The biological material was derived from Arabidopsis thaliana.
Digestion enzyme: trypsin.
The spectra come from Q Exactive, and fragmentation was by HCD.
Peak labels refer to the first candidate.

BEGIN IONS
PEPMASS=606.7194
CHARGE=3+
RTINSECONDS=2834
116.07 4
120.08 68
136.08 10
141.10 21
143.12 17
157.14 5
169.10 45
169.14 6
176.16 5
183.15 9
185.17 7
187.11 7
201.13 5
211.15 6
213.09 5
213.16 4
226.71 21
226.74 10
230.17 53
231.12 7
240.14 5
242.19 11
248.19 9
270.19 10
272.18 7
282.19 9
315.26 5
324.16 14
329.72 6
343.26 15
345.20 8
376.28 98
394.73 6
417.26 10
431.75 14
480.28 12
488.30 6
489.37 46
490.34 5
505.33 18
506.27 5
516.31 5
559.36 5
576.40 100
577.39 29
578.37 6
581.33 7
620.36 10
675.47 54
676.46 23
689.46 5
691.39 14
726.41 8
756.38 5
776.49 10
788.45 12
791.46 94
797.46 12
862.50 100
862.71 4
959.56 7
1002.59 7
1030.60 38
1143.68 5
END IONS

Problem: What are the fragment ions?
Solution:
- 862.50: b6
- 576.40: y3
- 376.28: y1
- 791.46: b5
- 120.08: F immonium
- 675.47: y4
- 230.17: cleaved tag
- 489.37: y2
- 169.10: int(AP)
- 1030.60: b8
- 141.10: int(AP-CO)
- 343.26: b1
- 282.19: int(PAI)
- 185.17: int(IV-CO)
- 187.11: int(SV)
- 959.56: b7
- 1002.59: a8
- 1143.68: b9
- 240.14: int(APA)
- 315.26: a1
- 559.36: b3-H2O
- 201.13: int(SL)
- 213.16: int(IV)

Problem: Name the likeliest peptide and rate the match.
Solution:
1. (+229.16)-IFSVDAPAIVSLK(+229.16): secure, 99%

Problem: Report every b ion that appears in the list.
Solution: b1, b5, b6, b7, b8 and b9.

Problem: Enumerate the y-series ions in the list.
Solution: y1, y2, y3 and y4.